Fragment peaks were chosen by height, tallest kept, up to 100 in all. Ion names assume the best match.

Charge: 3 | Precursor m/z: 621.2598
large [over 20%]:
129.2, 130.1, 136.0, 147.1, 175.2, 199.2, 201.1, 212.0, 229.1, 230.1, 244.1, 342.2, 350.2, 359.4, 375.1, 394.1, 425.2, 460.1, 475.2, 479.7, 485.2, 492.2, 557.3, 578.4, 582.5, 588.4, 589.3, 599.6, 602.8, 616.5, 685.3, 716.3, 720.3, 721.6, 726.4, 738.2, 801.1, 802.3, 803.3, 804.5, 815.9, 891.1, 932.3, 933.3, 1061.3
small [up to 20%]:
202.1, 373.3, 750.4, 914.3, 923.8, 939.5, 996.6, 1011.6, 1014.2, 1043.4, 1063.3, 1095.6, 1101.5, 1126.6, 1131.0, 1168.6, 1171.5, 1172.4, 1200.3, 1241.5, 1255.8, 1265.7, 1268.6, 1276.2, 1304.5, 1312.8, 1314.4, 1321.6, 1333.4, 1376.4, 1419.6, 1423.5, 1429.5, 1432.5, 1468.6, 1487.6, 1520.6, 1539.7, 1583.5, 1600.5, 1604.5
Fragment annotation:
175.2	y1
425.2	y3
588.4	y4
716.3	y5
803.3	y6
932.3	y7
1061.3	y8
1304.5	y10
1520.6	y12
229.1	b2
342.2	b3
914.3	y7-18
1043.4	y8-18
1172.4	y9-18
212.0	b2-17
1419.6	b12-18
201.1	a2
136.0	immonium Y
933.3	y7 iso1
Best hit: NNISENEEESQYCFR
Est. probability: 99%
Close rivals: none in contention
Monoisotopic mass: 1860.7585 Da
Precursor error: -0.5 ppm
Intensity explained: 36%
Backbone bonds with an ion: 10 of 14
Precursor neutral mass: 1860.758 Da

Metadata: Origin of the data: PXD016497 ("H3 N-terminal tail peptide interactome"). Sample: Xenopus laevis. The sample: material: egg extract; extract: biotinylated H3.3 N-terminal tail peptide pull-down, streptavidin beads. For digestion, trypsin was used. The peptide ions were fragmented by HCD; the mass spectrometer was Orbitrap Fusion. Fragments were measured at unit resolution, so match them within 0.5 m/z.